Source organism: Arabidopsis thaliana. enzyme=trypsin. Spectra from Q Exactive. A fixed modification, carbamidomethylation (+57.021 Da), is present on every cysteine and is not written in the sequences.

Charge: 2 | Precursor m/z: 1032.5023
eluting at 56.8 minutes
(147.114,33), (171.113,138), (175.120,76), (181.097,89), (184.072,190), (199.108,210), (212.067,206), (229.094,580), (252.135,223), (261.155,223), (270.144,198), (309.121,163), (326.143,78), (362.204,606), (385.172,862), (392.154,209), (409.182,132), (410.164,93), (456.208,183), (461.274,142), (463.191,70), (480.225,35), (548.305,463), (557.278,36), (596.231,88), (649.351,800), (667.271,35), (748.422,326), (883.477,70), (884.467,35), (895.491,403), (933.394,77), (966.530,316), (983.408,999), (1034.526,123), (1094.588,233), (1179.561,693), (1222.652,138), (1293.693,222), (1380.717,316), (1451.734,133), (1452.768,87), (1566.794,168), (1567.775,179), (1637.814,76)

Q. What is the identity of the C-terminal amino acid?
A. K (lysine).

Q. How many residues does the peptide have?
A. 20 residues.

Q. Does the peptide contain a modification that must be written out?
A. No reportable modification.

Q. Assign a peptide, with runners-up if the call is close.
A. NNPTADASAQQAFVTSVTNK (99%)

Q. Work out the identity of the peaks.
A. y1 at 147.114, y2 at 261.155, y3 at 362.204, y4 at 461.274, y5 at 548.305, y6 at 649.351, y7 at 748.422, y8 at 895.491, y9 at 966.530, y10 at 1094.588, y11 at 1222.652, y12 at 1293.693, y13 at 1380.717, y15 at 1566.794, y16 at 1637.814, b2 at 229.094, b3 at 326.143, b2-NH3 at 212.067, b3-NH3 at 309.121, b4-H2O at 409.182, b4-NH3 at 410.164, b5-H2O at 480.225, b6-NH3 at 596.231, b7-NH3 at 667.271, internal PT-CO at 171.113, internal PT-H2O at 181.097, internal PT at 199.108, internal PTA-H2O at 252.135, internal PTA at 270.144, internal PTAD at 385.172, internal PTADA at 456.208

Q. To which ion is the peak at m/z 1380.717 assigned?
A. Peak m/z 1380.717 -> y13: the last 13 residues (SAQQAFVTSVTNK), charge 1+.

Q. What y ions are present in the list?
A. y1, y2, y3, y4, y5, y6, y7, y8, y9, y10, y11, y12, y13, y15 and y16.